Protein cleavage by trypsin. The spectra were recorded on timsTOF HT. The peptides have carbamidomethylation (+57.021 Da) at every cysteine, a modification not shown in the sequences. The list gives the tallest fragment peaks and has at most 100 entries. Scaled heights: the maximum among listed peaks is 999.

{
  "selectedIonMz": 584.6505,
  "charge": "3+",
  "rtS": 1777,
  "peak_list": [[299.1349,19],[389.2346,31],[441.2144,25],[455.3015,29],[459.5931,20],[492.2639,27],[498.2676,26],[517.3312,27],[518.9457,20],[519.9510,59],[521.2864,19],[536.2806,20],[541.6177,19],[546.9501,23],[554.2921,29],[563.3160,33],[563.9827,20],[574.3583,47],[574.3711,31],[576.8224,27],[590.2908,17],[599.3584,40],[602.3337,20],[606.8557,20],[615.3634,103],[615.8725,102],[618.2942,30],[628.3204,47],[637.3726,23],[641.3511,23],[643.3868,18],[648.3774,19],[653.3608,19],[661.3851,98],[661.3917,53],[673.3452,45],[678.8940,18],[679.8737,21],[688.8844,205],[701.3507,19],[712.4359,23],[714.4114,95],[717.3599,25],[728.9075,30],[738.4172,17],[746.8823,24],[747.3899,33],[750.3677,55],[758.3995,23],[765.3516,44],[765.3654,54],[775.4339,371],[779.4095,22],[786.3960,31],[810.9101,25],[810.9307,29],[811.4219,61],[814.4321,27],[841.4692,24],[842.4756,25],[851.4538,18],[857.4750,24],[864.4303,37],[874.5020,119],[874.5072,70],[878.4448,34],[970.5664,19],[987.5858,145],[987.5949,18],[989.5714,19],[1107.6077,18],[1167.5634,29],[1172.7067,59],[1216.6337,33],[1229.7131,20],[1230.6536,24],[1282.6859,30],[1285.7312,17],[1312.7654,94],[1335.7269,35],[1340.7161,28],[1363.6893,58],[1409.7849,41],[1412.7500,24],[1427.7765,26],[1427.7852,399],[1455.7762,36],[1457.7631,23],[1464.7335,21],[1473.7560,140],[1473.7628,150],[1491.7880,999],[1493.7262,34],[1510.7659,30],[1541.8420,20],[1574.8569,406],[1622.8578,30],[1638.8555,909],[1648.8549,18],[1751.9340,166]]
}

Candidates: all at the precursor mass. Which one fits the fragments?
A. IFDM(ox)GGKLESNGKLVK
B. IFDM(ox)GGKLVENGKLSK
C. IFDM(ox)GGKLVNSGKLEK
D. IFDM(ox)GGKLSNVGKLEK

IFDM(ox)GGKLVNSGKLEK, choice C. The b and y ions that match come to 10 for A, 11 for B, 16 for C and 14 for D.

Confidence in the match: confident, 99%
Matched peaks:
1491.7880	y14
1638.8555	y15
1574.8569	y15-CH4SO
1427.7852	y14-CH4SO
775.4339	y7
688.8844	y13++
1751.9340	p
1473.7628	y14-H2O
987.5858	y9
874.5020	y8
615.3634	y12++
661.3851	y6
1312.7654	y13-CH4SO
811.4219	y15-NH3++
1172.7067	y11
1363.6893	b13
765.3654	b7
574.3583	y5
673.3452	b13-H2O++
878.4448	b8
563.3160	p-CH4SO+++
389.2346	y3
810.9307	y15-H2O++
455.3015	int KLVN
517.3312	y4
857.4750	y8-NH3
758.3995	y7-NH3
679.8737	y13-H2O++
606.8557	y12-NH3++
1229.7131	y12
1541.8420	b15-CH4SO
459.5931	y13+++
970.5664	y9-NH3
643.3868	y6-H2O